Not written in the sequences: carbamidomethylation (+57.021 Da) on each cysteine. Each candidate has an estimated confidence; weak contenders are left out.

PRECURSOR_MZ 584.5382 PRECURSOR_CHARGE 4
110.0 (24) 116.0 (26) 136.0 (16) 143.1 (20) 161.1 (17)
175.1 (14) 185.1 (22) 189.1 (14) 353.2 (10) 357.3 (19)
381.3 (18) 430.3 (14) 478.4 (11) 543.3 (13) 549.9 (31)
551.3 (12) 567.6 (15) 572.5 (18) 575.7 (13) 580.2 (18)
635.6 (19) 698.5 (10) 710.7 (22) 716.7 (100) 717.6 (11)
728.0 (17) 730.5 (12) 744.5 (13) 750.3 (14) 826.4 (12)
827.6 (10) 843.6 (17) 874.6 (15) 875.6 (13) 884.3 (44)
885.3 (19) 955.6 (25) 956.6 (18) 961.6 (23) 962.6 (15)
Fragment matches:
imm H	110.0
a2	161.1
y1	175.1
b2	189.1
y4	430.3
y5	543.3
y10 2+	549.9
b6-H2O	551.3
precursor-H2O 4+	580.2
y18 3+	635.6
y21 3+	716.7
y14 2+	728.0
y22 3+	750.3
y8	874.6
y17 2+	884.3
y9	961.6
y9 isotope	962.6
Candidates, best first: {"STGGEHPSQAVSVHSDSELAALR": 0.90}
Mods: none
Elemental formula: C96H155N31O37
Monoisotopic mass: 2334.1200 Da
Bond coverage: 11 of 22
Observed mass: 2334.124 Da
Order not fixed by the main ion series: G3-E5, P7-Q9, A10-V13, D16-E18, A20-L22

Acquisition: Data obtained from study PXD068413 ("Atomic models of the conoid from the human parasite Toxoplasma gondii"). The sample was prepared from Toxoplasma gondii. Proteolysis was carried out with trypsin. Recorded on Orbitrap Eclipse. Fragment m/z values are accurate only to about 0.5.